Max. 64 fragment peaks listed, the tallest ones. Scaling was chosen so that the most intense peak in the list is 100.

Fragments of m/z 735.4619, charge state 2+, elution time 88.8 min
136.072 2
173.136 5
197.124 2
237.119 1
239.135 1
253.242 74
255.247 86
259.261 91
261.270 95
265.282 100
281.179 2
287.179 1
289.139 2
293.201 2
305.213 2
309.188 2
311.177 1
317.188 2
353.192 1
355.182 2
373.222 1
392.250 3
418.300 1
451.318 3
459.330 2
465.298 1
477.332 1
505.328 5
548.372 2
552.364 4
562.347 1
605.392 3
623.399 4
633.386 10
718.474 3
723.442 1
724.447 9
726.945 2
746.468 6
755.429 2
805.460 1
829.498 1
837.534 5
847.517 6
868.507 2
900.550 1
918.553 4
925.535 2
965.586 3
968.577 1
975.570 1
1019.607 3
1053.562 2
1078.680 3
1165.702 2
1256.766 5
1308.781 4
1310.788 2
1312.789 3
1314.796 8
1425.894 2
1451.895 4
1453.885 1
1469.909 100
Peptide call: [TMTpro]-SLQLTATK[TMTpro] [moderate, 80%] or [TMTpro]-SIQLTATK[TMTpro] [very low, 10%]
Observed mass: 1468.909 Da
Fragment ions for the leading candidate:
intact tag	305.213
b1	392.250
y1	451.318
a2	477.332
b2	505.328
y2	552.364
a3	605.392
y3	623.399
b3	633.386
a4	718.474
y4	724.447
precursor-NH3²⁺	726.945
b4	746.468
b5-H2O	829.498
y5	837.534
b5	847.517
b6-H2O	900.550
b6	918.553
y6	965.586
b7	1019.607
y7	1078.680
precursor	1469.909

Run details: Organism: Cricetulus griseus. The sample: run type: fraction series; strain: CHO-K1 GS; material: cells; extract: tryptic peptides, high pH reversed-phase fraction; fraction: fraction 4. enzyme=trypsin. MS/MS acquired on timsTOF Pro.